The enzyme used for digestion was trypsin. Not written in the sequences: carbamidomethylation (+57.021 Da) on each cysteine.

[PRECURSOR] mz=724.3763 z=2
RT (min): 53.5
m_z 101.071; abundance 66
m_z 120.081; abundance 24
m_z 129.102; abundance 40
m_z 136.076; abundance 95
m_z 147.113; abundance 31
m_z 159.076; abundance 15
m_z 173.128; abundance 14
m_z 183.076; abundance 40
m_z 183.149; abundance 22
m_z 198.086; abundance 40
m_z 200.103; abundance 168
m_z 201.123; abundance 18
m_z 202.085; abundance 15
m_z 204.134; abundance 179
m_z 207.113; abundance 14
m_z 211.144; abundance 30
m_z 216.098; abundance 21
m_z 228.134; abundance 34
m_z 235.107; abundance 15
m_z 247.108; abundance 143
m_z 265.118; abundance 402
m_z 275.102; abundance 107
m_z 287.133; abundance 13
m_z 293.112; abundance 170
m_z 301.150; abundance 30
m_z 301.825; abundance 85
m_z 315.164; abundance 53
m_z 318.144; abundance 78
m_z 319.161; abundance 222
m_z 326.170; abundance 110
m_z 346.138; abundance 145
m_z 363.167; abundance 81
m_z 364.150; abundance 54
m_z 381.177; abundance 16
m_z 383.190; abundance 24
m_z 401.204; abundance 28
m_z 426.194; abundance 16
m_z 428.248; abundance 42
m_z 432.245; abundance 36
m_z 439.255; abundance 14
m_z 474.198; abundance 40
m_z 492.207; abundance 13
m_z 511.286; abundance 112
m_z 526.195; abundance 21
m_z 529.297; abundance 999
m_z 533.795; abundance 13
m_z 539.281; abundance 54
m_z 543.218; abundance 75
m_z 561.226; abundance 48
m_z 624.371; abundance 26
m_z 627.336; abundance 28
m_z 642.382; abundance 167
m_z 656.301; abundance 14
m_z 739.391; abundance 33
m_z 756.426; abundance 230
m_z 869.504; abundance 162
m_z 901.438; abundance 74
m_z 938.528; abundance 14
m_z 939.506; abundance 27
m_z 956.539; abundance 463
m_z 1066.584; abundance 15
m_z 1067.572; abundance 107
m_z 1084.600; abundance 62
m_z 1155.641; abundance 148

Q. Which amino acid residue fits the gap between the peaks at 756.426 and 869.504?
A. Subtraction gives 113.078, which matches the residue mass of leucine or isoleucine (L/I) (113.084).

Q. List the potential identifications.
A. EYAQSLNLPIDGK - 0.99

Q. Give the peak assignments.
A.
101.07  imm. Q
129.10  y1-H2O+
136.08  imm. Y
147.11  y1+
173.13  int SL-CO
183.15  int LP-CO
198.09  int QS-H2O
200.10  int AQ
201.12  int SL
204.13  y2+
207.11  int YA-CO
211.14  int LP
216.10  int QS
228.13  int LN
235.11  int YA
265.12  a2+
275.10  b2-H2O+
287.13  int AQS
293.11  b2+
301.15  y3-H2O+
315.16  int SLN
319.16  y3+
326.17  int PID
346.14  b3-H2O+
363.17  int YAQ
364.15  b3+
383.19  int PIDG
428.25  int SLNL
432.25  y4+
439.26  int LPID
474.20  b4-H2O+
492.21  b4+
511.29  y5-H2O+
529.30  y5+
533.80  y10-H2O++
561.23  b5-H2O+
624.37  y6-H2O+
642.38  y6+
739.39  y7-NH3+
756.43  y7+
869.50  y8+
901.44  b8-H2O+
938.53  y9-H2O+
939.51  y9-NH3+
956.54  y9+
1066.58  y10-H2O+
1067.57  y10-NH3+
1084.60  y10+
1155.64  y11+

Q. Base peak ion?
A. Ion y5+ is the peak at m/z 529.297: the last 5 residues (PIDGK), charge 1+.

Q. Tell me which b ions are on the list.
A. b2, b3 and b4.